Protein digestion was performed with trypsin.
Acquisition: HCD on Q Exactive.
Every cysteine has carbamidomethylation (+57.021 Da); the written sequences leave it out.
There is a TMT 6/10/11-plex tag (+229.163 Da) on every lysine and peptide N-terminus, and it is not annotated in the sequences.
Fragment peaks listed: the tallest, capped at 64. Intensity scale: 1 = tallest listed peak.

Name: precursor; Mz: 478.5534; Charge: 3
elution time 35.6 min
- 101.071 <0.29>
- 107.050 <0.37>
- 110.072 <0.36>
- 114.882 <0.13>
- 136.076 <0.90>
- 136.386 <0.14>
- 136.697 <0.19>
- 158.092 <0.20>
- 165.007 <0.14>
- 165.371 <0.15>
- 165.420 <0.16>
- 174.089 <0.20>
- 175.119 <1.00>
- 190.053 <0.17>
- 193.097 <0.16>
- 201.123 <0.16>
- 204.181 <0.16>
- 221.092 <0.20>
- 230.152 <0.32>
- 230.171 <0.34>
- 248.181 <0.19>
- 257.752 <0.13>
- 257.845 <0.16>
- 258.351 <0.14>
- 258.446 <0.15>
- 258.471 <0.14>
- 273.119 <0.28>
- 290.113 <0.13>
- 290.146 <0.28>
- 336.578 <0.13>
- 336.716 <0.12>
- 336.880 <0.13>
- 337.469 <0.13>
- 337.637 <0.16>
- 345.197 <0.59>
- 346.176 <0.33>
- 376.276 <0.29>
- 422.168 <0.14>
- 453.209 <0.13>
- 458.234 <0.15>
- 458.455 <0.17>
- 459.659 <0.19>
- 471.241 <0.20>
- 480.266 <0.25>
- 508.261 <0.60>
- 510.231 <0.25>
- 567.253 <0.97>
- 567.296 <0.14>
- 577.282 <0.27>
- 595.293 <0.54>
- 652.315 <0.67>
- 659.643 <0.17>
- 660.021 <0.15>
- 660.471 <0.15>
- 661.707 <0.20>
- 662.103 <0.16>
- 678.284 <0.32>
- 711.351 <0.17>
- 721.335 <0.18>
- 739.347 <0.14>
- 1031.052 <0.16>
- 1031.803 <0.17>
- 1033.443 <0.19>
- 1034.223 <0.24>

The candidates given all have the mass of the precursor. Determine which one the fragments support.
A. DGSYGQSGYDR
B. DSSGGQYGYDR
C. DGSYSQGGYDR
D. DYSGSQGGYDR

Answer: D

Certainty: secure
Peaks accounted for: 175.119 = y1+, 567.253 = y5+, 136.076 = Y immonium, 652.315 = b4+, 508.261 = b2+, 345.197 = b1+, 595.293 = b3+, 230.171 = tag ion, 678.284 = y6-NH3+, 101.071 = Q immonium, 273.119 = y2-NH3+, 290.146 = y2+, 577.282 = b3-H2O+, 510.231 = y4+, 480.266 = a2+, 221.092 = int GY, 158.092 = y1-NH3+, 721.335 = b5-H2O+, 711.351 = a5+, 193.097 = int GY-CO, 739.347 = b5+, 567.296 = a3+, 453.209 = y3+